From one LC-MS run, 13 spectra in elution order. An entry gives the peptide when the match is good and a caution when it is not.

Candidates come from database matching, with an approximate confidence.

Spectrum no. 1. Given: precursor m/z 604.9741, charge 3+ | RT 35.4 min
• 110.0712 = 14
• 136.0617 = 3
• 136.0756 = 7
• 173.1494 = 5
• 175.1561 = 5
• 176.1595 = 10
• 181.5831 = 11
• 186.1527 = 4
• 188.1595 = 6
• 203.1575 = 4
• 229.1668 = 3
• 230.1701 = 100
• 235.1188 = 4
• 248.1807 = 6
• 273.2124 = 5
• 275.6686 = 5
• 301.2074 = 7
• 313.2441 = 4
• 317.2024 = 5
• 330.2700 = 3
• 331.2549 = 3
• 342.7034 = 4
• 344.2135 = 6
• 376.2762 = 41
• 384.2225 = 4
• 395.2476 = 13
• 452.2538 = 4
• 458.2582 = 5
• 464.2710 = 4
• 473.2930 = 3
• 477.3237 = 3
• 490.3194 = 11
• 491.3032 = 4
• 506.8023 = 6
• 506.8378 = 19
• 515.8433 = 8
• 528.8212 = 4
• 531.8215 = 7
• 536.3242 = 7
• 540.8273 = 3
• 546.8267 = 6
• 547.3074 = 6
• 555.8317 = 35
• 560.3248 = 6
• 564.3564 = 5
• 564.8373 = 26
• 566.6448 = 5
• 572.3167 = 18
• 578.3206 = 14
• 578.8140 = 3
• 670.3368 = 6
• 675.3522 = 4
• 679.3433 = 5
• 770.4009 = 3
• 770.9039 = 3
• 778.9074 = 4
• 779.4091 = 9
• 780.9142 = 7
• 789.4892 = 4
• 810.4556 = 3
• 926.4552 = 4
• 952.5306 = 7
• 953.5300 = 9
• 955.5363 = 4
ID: [TMT6plex]-SK[TMT6plex]DNHDS[Phospho]DK[TMT6plex]
Match confidence: high
Competing matches: none found
Annotated peaks:
376.2762	y1+
491.3032	y2+
317.2024	b1+
789.4892	b3+
395.2476	b3++
473.2930	y2-H2O+
560.3248	y3-H3PO4+
675.3522	y4-H3PO4+
926.4552	y6-H3PO4+
670.3368	b8-H3PO4++
572.3167	p-H3PO4+++
110.0712	immonium H
230.1701	intact tag

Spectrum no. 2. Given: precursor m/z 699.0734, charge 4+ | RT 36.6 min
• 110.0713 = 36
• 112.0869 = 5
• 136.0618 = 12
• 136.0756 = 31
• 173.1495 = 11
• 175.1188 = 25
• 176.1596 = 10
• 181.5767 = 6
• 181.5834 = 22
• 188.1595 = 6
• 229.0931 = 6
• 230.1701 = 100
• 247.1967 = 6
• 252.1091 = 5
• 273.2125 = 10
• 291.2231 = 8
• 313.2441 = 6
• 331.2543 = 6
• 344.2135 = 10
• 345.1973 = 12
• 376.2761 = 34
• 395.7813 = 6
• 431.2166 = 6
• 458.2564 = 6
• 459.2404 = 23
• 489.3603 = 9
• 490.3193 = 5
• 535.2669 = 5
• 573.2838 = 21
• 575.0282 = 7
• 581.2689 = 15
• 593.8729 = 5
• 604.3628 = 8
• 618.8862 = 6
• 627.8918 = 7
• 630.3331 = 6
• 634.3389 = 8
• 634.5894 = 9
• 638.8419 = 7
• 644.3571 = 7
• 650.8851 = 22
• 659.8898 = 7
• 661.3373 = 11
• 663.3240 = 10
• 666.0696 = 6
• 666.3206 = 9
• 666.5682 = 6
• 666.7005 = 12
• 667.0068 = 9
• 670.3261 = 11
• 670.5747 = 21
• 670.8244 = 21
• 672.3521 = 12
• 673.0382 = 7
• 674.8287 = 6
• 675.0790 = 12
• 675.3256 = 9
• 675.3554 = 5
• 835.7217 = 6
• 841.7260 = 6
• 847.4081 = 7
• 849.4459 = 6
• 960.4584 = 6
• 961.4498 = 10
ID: no reliable match

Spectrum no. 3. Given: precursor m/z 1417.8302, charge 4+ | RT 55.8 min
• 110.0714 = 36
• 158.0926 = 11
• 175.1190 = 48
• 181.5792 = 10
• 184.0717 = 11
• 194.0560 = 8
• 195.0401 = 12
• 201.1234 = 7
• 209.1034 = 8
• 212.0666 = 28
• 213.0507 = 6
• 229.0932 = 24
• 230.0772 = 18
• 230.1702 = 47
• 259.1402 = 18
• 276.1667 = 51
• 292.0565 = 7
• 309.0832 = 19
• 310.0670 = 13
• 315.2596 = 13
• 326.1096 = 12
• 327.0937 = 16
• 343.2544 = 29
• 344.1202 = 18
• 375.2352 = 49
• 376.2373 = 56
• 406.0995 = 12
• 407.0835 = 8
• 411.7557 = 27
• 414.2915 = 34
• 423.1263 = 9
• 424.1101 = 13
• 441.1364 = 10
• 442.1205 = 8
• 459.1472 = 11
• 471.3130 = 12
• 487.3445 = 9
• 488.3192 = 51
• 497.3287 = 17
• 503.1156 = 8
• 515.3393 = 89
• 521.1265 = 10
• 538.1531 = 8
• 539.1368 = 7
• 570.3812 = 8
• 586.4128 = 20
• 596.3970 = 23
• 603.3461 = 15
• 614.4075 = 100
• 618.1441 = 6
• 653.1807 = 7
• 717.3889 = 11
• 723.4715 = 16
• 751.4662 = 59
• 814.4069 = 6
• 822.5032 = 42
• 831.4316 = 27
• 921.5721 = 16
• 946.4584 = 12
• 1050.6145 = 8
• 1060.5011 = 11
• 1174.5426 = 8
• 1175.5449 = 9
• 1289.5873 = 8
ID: unknown

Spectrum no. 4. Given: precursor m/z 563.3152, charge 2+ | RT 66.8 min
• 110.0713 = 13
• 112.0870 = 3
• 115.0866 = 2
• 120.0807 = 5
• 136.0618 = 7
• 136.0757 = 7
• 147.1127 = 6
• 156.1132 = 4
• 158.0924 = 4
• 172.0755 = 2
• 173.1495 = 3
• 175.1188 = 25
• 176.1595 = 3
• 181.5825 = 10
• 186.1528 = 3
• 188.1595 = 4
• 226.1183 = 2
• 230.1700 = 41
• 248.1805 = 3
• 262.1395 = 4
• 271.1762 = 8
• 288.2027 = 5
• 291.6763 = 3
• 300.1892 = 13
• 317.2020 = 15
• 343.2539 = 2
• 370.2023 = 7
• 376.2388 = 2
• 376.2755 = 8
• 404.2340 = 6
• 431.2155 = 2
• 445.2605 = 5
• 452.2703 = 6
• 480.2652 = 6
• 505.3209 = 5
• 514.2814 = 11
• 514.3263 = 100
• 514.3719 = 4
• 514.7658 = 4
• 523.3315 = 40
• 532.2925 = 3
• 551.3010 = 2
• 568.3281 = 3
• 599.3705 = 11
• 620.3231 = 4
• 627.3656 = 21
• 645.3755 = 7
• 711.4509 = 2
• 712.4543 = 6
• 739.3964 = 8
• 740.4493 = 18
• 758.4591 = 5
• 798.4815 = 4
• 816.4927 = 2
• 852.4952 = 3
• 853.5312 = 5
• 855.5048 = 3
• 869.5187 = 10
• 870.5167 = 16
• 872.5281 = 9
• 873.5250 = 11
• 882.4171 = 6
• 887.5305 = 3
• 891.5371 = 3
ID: [TMT6plex]-SQS[Phospho]LILR
Match confidence: high
Competing matches: none found
Annotated peaks:
175.1188	y1+
288.2027	y2+
514.3719	y4+
317.2020	b1+
445.2605	b2+
158.0924	y1-NH3+
271.1762	y2-NH3+
711.4509	y6-H3PO4+
514.2814	b3-H3PO4+
627.3656	b4-H3PO4+
740.4493	b5-H3PO4+
853.5312	b6-H3PO4+
514.3263	p-H3PO4++
112.0870	immonium R-NH3
230.1700	intact tag

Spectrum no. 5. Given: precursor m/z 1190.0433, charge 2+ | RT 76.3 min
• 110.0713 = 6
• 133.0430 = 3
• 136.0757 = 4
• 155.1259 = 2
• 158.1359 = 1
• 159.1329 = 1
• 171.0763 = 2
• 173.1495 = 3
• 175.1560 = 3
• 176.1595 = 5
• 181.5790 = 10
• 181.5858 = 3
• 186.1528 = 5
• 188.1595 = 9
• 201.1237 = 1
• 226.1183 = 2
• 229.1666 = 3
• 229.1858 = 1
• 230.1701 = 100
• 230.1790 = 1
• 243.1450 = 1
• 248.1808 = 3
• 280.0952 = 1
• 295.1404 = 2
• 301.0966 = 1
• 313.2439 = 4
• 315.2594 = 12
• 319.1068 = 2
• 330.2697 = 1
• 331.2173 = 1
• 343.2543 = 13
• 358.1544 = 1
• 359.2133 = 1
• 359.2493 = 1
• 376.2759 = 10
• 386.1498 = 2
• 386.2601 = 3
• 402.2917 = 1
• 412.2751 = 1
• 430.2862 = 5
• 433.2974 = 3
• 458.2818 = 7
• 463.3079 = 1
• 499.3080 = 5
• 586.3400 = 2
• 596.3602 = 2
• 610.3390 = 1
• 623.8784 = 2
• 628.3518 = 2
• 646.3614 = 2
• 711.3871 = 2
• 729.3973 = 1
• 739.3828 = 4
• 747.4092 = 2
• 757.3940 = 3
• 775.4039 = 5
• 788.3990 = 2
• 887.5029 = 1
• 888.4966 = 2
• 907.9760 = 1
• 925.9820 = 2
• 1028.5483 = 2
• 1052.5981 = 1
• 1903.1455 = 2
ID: [TMT6plex]-LSSEEIK[TMT6plex]PAGC[Carbamidomethyl]C[Carbamidomethyl]S[Phospho]AAC[Carbamidomethyl]T
Match confidence: high
Competing matches: none found
Annotated peaks:
280.0952	y2+
343.2543	b1+
430.2862	b2+
646.3614	b4+
775.4039	b5+
412.2751	b2-H2O+
499.3080	b3-H2O+
628.3518	b4-H2O+
757.3940	b5-H2O+
315.2594	a1+
402.2917	a2+
747.4092	a5+
133.0430	immonium C(cam)
230.1701	intact tag

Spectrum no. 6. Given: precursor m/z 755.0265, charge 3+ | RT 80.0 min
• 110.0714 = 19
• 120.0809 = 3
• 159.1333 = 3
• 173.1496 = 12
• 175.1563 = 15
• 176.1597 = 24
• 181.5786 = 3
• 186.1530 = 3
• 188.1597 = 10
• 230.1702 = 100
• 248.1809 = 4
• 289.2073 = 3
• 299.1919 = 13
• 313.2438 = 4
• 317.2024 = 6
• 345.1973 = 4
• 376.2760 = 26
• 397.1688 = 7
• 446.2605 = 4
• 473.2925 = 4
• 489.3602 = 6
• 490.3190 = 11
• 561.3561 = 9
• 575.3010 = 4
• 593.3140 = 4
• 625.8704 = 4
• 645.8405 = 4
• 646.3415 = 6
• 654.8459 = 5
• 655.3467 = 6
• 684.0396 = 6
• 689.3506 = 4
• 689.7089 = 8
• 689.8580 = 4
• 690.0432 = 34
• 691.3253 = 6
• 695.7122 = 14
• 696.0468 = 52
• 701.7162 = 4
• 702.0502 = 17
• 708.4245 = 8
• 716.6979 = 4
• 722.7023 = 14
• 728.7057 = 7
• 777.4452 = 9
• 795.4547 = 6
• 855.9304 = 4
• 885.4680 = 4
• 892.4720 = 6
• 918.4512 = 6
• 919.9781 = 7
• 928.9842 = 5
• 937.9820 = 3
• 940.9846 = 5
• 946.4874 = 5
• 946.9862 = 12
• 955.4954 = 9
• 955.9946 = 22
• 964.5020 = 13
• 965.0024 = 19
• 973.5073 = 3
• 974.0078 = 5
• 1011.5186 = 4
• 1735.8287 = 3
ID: [TMT6plex]-DYS[Phospho]NINVHDDEYLK[TMT6plex]
Match confidence: high
Competing matches: none found
Annotated peaks:
376.2760	y1+
489.3602	y2+
1011.5186	y6+
345.1973	b1+
691.3253	b4-H3PO4+
918.4512	b6-H3PO4+
317.2024	a1+
110.0714	immonium H
230.1702	intact tag

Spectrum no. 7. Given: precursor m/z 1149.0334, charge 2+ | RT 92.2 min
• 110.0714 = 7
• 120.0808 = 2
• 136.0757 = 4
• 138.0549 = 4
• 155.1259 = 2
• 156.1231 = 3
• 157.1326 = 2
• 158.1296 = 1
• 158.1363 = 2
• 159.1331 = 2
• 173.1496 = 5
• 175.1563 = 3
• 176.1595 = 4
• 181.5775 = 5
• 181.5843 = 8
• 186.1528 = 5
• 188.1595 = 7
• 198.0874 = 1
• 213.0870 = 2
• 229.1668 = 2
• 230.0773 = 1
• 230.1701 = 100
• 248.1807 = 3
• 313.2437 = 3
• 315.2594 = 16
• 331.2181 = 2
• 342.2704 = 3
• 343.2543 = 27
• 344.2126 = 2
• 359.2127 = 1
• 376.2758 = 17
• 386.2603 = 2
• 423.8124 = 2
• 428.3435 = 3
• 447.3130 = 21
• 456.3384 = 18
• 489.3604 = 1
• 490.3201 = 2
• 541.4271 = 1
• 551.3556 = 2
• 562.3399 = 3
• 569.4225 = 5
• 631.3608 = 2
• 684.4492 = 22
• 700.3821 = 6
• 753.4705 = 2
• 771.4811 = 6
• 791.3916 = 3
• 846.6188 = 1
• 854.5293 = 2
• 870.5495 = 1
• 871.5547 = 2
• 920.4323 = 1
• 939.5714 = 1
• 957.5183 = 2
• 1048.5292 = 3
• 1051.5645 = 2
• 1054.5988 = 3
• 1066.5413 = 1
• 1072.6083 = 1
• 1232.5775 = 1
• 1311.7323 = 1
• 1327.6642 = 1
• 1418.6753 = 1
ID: none found

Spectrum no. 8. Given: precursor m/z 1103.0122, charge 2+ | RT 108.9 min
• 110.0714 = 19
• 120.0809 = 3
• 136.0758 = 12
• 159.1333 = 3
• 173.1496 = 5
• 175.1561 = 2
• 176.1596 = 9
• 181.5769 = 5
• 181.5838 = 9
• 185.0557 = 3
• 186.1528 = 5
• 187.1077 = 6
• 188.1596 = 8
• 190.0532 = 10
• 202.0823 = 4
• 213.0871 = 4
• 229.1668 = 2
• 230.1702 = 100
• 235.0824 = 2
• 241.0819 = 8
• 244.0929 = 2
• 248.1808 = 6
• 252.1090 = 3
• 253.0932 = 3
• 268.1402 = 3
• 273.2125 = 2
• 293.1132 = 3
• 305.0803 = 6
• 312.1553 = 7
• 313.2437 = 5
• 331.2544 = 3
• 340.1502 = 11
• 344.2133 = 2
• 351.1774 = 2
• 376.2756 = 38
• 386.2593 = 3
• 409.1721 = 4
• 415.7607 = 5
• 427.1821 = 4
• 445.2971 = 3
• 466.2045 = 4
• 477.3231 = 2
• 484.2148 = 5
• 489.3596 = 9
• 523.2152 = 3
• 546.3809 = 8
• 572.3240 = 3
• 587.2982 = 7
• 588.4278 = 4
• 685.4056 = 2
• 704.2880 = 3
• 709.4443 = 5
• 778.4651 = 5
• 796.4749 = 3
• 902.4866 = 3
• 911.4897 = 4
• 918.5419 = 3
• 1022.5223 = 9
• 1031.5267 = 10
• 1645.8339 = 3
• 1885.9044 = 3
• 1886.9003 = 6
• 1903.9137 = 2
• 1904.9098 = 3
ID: [Acetyl]-M[Oxidation]DVSNYEY[Phospho]LRSYGIK[TMT6plex]
Match confidence: very low
Competing matches: [Acetyl]-M[Oxidation]DVSNYEYLRS[Phospho]YGIK[TMT6plex], very low; [Acetyl]-M[Oxidation]DVSNY[Phospho]EYLRSYGIK[TMT6plex], very low; [Acetyl]-M[Oxidation]DVS[Phospho]NYEYLRSYGIK[TMT6plex], very low
Localization is not certain.
Annotated peaks (best match):
376.2756	y1+
489.3596	y2+
546.3809	y3+
709.4443	y4+
796.4749	y5+
190.0532	b1+
305.0803	b2+
778.4651	y5-H2O+
241.0819	b2-CH4SO+
340.1502	b3-CH4SO+
427.1821	b4-CH4SO+
704.2880	b6-CH4SO+
136.0758	immonium Y
230.1702	intact tag

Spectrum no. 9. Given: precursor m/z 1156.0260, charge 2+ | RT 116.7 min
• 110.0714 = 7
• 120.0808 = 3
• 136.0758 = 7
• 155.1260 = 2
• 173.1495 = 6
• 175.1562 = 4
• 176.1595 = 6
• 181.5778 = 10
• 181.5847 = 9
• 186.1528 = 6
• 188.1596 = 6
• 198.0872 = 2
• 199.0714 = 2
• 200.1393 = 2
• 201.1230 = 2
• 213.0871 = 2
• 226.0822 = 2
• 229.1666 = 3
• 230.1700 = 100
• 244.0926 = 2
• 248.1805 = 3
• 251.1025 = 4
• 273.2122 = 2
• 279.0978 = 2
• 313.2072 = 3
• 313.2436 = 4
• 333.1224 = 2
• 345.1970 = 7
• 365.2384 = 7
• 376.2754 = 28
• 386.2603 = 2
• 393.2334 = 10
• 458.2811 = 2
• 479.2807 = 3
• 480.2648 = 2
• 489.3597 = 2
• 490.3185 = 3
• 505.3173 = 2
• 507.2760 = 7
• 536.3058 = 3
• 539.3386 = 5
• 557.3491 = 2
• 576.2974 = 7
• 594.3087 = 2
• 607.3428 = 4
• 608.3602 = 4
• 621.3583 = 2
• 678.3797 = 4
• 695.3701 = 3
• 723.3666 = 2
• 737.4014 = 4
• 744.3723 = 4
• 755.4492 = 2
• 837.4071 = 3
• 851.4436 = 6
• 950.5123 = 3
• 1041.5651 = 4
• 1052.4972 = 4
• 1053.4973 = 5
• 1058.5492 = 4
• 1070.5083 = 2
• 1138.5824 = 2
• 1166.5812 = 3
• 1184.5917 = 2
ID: [TMT6plex]-YNS[Phospho]FNTNLVNES[Phospho]YK[TMT6plex]
Match confidence: low
Competing matches: [TMT6plex]-YNSFNT[Phospho]NLVNES[Phospho]YK[TMT6plex], very low
Localization is not certain.
Annotated peaks (best match):
376.2754	y1+
539.3386	y2+
393.2334	b1+
507.2760	b2+
608.3602	y3-H3PO4+
737.4014	y4-H3PO4+
851.4436	y5-H3PO4+
950.5123	y6-H3PO4+
576.2974	b3-H3PO4+
723.3666	b4-H3PO4+
837.4071	b5-H3PO4+
1052.4972	b7-H3PO4+
365.2384	a1+
479.2807	a2+
120.0808	immonium F
136.0758	immonium Y
230.1700	intact tag
1053.4973	b7-H3PO4+ iso1

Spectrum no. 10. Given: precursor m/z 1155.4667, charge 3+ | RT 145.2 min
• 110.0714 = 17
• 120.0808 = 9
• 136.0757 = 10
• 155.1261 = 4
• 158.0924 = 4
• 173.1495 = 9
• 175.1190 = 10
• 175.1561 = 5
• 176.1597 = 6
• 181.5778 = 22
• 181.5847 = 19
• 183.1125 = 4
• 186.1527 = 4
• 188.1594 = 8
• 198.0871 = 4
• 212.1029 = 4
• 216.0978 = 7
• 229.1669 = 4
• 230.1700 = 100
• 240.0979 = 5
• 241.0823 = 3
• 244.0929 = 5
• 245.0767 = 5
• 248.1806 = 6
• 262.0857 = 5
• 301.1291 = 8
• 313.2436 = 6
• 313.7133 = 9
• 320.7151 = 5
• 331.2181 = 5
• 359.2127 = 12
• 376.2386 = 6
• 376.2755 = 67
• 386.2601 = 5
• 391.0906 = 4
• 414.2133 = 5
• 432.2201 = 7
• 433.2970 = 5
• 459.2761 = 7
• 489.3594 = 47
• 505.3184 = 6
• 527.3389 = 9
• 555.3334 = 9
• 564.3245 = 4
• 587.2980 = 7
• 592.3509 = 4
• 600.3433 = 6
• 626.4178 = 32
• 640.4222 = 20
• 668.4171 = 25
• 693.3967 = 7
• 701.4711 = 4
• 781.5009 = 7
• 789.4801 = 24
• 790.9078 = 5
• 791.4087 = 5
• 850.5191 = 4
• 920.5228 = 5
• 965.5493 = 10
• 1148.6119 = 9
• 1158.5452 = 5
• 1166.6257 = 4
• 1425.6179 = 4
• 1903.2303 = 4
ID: not identified

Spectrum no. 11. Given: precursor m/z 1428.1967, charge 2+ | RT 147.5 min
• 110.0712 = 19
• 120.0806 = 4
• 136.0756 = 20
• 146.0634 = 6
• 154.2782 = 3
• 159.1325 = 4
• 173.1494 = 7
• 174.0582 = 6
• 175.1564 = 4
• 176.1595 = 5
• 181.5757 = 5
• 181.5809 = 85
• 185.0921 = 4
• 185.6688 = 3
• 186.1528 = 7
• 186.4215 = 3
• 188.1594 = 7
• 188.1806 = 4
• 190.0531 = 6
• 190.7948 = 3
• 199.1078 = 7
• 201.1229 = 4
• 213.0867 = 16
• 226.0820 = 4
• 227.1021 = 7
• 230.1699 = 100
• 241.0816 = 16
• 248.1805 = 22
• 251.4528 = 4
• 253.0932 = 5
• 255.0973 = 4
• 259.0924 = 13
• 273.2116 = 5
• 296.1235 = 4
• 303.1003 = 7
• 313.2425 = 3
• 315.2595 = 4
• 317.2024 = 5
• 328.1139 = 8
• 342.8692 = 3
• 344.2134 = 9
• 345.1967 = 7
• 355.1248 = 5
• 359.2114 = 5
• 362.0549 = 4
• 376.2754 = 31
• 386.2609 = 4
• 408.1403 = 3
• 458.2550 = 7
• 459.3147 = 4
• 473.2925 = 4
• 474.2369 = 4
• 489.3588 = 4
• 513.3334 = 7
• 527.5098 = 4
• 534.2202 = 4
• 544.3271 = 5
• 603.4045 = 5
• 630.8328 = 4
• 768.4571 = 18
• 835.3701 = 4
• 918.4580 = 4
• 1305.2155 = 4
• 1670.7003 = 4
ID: no peptide assigned

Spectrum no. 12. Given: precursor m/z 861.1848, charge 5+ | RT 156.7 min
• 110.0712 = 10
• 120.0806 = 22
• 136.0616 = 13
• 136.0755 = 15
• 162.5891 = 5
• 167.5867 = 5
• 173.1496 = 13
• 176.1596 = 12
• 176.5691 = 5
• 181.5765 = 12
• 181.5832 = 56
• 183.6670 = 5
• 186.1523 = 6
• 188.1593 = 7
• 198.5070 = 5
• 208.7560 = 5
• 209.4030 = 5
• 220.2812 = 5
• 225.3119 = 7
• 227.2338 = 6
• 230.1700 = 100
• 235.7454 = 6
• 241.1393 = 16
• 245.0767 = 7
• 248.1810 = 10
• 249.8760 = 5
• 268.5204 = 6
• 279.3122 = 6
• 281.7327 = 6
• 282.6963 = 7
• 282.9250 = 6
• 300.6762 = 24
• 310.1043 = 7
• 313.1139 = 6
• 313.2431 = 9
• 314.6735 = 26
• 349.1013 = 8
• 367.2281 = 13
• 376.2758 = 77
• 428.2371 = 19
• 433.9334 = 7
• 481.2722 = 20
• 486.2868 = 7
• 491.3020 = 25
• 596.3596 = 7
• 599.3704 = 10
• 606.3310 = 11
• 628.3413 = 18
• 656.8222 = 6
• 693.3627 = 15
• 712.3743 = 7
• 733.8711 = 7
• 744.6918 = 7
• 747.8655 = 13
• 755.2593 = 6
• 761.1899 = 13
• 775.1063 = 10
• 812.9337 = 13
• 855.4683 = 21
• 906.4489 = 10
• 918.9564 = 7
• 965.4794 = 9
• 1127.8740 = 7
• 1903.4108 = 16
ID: no confident match

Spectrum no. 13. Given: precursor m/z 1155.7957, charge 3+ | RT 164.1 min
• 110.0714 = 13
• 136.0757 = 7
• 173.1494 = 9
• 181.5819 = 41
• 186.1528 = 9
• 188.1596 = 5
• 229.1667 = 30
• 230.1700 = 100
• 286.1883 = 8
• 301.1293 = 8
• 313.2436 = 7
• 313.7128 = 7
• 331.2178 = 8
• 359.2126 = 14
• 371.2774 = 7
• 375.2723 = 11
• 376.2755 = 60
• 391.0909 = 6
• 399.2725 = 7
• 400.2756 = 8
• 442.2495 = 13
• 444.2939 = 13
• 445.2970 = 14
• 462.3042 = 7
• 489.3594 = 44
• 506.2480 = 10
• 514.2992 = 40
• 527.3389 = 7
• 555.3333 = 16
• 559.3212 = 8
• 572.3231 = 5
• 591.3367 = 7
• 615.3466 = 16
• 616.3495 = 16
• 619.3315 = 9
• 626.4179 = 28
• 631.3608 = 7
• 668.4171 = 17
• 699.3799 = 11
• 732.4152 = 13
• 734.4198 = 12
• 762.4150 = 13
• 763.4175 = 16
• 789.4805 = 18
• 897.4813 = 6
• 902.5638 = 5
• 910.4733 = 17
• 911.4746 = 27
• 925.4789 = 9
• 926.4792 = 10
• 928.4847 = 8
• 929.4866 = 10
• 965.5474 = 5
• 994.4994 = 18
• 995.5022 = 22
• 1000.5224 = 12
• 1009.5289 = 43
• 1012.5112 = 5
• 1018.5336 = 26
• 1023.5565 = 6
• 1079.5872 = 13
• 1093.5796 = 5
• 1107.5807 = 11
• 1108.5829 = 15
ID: none found

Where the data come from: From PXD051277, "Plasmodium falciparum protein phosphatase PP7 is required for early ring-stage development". The sample analysed here came from Plasmodium falciparum 3D7. Sample conditions: strain: 3D7 DiCre PP7-HA:loxP; material: schizonts (saponin-lysed parasite pellet); medium: RPMI 1640 with Albumax II in human erythrocytes; extract: SMOAC phosphopeptide enrichment, basic reversed-phase fractionation; tmt channels: vehicle (DMSO) vs rapamycin-induced PP7 disruption, 5 each; fraction: fraction 4. Cleaved with trypsin. MS instrument: Orbitrap Eclipse | fragmentation: HCD.